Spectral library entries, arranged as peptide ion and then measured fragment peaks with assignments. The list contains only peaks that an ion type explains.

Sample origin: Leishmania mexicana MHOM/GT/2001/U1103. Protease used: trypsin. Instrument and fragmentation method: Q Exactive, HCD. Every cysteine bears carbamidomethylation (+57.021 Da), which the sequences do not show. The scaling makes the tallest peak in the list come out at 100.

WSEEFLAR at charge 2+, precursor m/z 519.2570
- 217.08  9 (internal SE)
- 229.13  12 (y2-17)
- 246.16  19 (y2)
- 259.09  8 (internal EE)
- 277.12  7 (internal EF)
- 342.21  11 (y3-17)
- 346.12  16 (internal SEE)
- 359.24  23 (y3)
- 406.16  5 (internal EEF)
- 489.28  5 (y4-17)
- 493.19  5 (internal SEEF)
- 506.31  51 (y4)
- 617.34  13 (y5-18)
- 635.35  45 (y5)
- 746.39  12 (y6-18)
- 764.39  53 (y6)
- 833.41  9 (y7-18)
- 851.43  100 (y7)
Confidence: 0.99

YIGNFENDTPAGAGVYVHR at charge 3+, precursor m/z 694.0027
- 226.12  23 (internal PAG)
- 230.08  5 (internal ND)
- 249.12  5 (internal FE-28)
- 249.16  82 (a2)
- 277.12  7 (internal FE)
- 277.15  22 (b2)
- 295.15  8 (y2-17)
- 297.15  5 (internal PAGA)
- 312.18  29 (y2)
- 319.14  15 (internal GNF)
- 411.25  23 (y3)
- 574.31  51 (y4)
- 730.40  43 (y6)
- 801.43  9 (y7)
- 858.46  80 (y8)
- 929.49  49 (y9)
- 1026.55  100 (y10)
- 1127.60  9 (y11)
Confidence: 0.99